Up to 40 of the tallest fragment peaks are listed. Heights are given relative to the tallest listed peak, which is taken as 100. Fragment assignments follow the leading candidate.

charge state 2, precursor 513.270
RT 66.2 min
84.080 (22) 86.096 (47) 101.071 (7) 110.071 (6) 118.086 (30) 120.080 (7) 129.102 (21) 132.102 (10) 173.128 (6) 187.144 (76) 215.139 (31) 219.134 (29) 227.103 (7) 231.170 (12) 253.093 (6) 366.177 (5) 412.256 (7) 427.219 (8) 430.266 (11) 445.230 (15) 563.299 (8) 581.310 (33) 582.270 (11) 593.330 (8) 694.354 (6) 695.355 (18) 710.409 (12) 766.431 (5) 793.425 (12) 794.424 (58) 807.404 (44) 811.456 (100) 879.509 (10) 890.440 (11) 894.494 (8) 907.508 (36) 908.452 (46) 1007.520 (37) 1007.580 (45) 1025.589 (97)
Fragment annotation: 118.086 (y1), 219.134 (y2), 445.230 (y4), 581.310 (b5), 807.404 (b7), 908.452 (b8), 427.219 (y4-H2O), 563.299 (b5-H2O), 890.440 (b8-H2O), 84.080 (K-NH3 immonium), 120.080 (F immonium)
Best candidate: KAFSFPETV
ID confidence: fairly high, 90%
Other contenders: -
Chemical formula: C49H72N10O14 | Calculated monoisotopic mass: 1024.5229 Da | Share of listed intensity explained: 26% | Cleavages seen: 3 of 8 | Protein: T-box transcription factor TBX18 (TBX18, O95935) | Protein positions: 294-302

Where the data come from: The sample analysed here came from Homo sapiens. The sample: run type: fraction series; strain: SK-N-MC expressing HLA-A*02:01; material: cells; health: Ewing sarcoma; treatment: untreated; extract: HLA class I peptides (bb7.2 immunoprecipitation); fraction: 3. Digestion protocol: none (no protease). Run on Orbitrap Fusion.